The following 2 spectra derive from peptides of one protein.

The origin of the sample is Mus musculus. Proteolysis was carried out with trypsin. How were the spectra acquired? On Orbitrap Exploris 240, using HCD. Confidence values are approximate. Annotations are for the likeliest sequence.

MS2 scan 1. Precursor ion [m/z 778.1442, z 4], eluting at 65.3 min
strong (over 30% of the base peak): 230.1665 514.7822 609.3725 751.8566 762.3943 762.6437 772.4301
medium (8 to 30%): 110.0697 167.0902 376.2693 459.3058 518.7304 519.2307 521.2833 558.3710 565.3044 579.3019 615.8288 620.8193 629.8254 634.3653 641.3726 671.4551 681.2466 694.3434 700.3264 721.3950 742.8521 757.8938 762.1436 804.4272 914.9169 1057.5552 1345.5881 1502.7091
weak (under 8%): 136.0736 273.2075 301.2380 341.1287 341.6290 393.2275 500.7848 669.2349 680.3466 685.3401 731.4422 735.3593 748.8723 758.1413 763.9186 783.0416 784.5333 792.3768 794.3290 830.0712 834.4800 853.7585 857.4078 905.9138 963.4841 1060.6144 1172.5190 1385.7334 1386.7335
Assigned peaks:
- 376.2693: y1 +K(tmt)
- 641.3726: y8^2+
- 804.4272: y11^2+ +PND
- 393.2275: b1 +(tmt)-Y
- 521.2833: b2 +Q
- 634.3653: b3 +L
- 721.3950: b4 +S
- 834.4800: b5 +I
- 514.7822: b6^2+ +H(cam)
- 579.3019: b7^2+ +E
- 629.8254: b8^2+ +T
- 694.3434: b9^2+ +E
- 1502.7091: b10 +D
- 751.8566: b10^2+
- 857.4078: b12^2+ +PN
- 914.9169: b13^2+ +D
- 700.3264: b15^3+ +NR
- 792.3768: b17^3+ +YL
- 830.0712: b18^3+ +L
- 459.3058: y2-CH4SO
- 558.3710: y3-CH4SO
- 671.4551: y4-CH4SO
- 784.5333: y5-CH4SO
- 609.3725: y8-CH4SO^2+
- 772.4301: y11-CH4SO^2+
- 620.8193: b8-H2O^2+
- 685.3401: b9-H2O^2+
- 742.8521: b10-H2O^2+
- 905.9138: b13-H2O^2+
- 762.1436: prec-CH4SO^4+
- 110.0697: immonium H
- 136.0736: immonium Y
- 230.1665: tag ion
- 762.3943: prec-CH4SO^4+ isotope
- 762.6437: prec-CH4SO^4+ 2nd isotope
Sequences that fit:
1. (tmt)-YQLSIH(cam)ETEDPNDNRYLLVM(ox)K(tmt), good, 90%

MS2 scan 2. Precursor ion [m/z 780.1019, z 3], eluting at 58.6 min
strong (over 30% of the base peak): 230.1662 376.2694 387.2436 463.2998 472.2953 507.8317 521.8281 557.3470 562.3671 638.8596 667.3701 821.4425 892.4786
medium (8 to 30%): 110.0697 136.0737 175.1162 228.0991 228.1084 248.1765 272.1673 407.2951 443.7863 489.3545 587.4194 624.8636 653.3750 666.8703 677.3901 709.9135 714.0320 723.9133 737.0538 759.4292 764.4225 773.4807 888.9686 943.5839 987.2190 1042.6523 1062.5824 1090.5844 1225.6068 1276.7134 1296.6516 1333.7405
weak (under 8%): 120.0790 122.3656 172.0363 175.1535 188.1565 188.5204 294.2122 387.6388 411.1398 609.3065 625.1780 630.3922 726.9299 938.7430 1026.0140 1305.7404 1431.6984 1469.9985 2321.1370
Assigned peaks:
- 376.2694: y1 +K(tmt)
- 463.2998: y2 +S
- 562.3671: y3 +V
- 677.3901: y4 +D
- 764.4225: y5 +S
- 821.4425: y6 +G
- 892.4786: y7 +A
- 1062.5824: y9 +GI
- 1225.6068: y10 +M(diox)
- 1296.6516: y11 +A
- 587.4194: b1 +(tmt)-K(tmt)
- 294.2122: b1^2+
- 773.4807: b3 +AD
- 387.2436: b3^2+
- 443.7863: b4^2+ +I
- 943.5839: b5 +G
- 472.2953: b5^2+
- 1042.6523: b6 +V
- 521.8281: b6^2+
- 557.3470: b7^2+ +A
- 1276.7134: b8 +M(diox)
- 638.8596: b8^2+
- 1333.7405: b9 +G
- 667.3701: b9^2+
- 723.9133: b10^2+ +I
- 759.4292: b11^2+ +A
- 888.9686: b14^2+ +GSD
- 1305.7404: a9
- 230.1662: tag ion
Sequences that fit:
1. (tmt)-K(tmt)ADIGVAM(diox)GIAGSDVSK(tmt), good, 90%

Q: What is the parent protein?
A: Sodium/potassium-transporting ATPase subunit alpha-3 (Atp1a3, Q6PIC6).

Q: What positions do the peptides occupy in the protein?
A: YQLSIHETEDPNDNRYLLVMK (478-498), KADIGVAMGIAGSDVSK (717-733).

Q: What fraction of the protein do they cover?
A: Out of 1013 residues, 38; that is 4%.